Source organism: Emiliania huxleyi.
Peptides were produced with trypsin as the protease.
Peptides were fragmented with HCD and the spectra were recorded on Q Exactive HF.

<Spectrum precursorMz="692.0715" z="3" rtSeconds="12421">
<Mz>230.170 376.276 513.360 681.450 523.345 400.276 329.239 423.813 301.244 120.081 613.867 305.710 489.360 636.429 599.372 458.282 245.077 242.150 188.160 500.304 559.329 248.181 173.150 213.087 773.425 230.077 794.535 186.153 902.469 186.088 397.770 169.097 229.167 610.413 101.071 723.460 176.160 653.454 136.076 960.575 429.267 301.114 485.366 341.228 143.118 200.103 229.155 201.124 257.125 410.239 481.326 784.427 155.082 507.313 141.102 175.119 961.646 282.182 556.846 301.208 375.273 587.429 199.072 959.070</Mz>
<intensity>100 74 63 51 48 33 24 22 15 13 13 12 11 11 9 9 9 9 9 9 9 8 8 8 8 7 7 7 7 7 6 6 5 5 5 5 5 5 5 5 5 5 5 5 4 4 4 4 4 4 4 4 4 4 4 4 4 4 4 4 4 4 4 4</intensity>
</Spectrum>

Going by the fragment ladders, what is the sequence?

Neutral precursor mass: 2073.193 Da, from m/z 692.0715 at charge 3+.

Start at 19.018 (water plus a proton) and follow the y series from the C-terminus:
y1 376.276: +357.258 = K(+229.16)
y2 523.345: +147.069 = F
y3 636.429: +113.084 = L/I
y4 723.460: +87.031 = S
What is left from the last y ion to MH+: 1350.74 = a gap (residues unknown)

Series: b; read from: N-terminus; start: a proton (1.007):
b1 329.239: +328.232 = V with the terminal +229.16
b2 400.276: +71.037 = A
b3 513.360: +113.084 = L/I
b4 610.413: +97.053 = P
b5 681.450: +71.037 = A
b6 794.535: +113.085 = L/I

From b 794.535, y 723.460 and the neutral mass: 557.21 = a gap (residues unknown)

That gives (tmt)-VALPAL[557.21]SLFK(tmt); these steps do not settle the rest. Each L may be isoleucine.

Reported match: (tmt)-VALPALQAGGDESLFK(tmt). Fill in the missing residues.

557.21 = QAGGDE (calculated 557.208)
Calculated mass 2073.188 Da; observed 2073.193 Da.

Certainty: 0.99
Fragment matches:
* 376.276 = y1
* 523.345 = y2
* 636.429 = y3
* 723.460 = y4
* 329.239 = b1
* 400.276 = b2
* 513.360 = b3
* 610.413 = b4
* 681.450 = b5
* 794.535 = b6
* 301.244 = a1
* 485.366 = a3
* 653.454 = a5
* 141.102 = internal PA-CO
* 169.097 = internal PA
* 186.088 = internal AGG
* 200.103 = internal QA
* 201.124 = internal SL
* 230.077 = internal GGD
* 242.150 = internal LQ
* 245.077 = internal DE
* 257.125 = internal QAG
* 282.182 = internal ALP
* 301.114 = internal AGGD
* 410.239 = internal PALQ
* 101.071 = imm(Q)
* 120.081 = imm(F)
* 230.170 = tag ion